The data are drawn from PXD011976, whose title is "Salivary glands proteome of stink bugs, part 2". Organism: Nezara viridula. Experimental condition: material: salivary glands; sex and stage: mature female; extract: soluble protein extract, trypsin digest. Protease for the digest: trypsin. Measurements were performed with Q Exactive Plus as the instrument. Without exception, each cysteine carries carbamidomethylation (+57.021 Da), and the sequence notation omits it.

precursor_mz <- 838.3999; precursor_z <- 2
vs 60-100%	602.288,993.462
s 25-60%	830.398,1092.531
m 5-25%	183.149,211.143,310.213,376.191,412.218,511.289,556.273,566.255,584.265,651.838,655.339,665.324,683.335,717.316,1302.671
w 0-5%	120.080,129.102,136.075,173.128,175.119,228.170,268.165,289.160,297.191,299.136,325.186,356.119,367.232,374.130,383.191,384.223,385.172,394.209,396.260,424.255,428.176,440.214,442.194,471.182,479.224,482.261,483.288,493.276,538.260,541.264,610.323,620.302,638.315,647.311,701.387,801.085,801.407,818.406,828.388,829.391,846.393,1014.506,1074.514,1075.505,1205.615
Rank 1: GDSGGPLVYLDPESNR, 0.99
Elemental formula: C71H110N20O27
Precursor error: +0.2 ppm
Backbone bonds with an ion: 10 of 15
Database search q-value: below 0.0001
Taxon: Nezara viridula
Observed mass: 1674.785 Da
Order not fixed by the main ion series: G1-G5, P12-E13
Marked peaks:
136.08 → immonium Y
175.12 → y1
183.15 → PL-CO internal
211.14 → PL internal
268.17 → GPL internal
289.16 → y2
299.14 → SGGP internal
310.21 → PLV internal
325.19 → GGPL internal
356.12 → b5-H2O
367.23 → GPLV internal
374.13 → b5
376.19 → y3
428.18 → PESN internal
471.18 → b6
538.26 → y9-NH3²⁺
556.27 → a7
566.26 → b7-H2O
584.27 → b7
602.29 → y5
651.84 → y11²⁺
655.34 → a8
665.32 → b8-H2O
683.34 → b8
701.39 → PLVYLD internal
717.32 → y6
818.41 → a9
828.39 → b9-H2O
829.39 → precursor-H2O²⁺
830.40 → y7
846.39 → b9
993.46 → y8
1074.51 → b11
1075.51 → y9-NH3
1092.53 → y9
1205.62 → y10
1302.67 → y11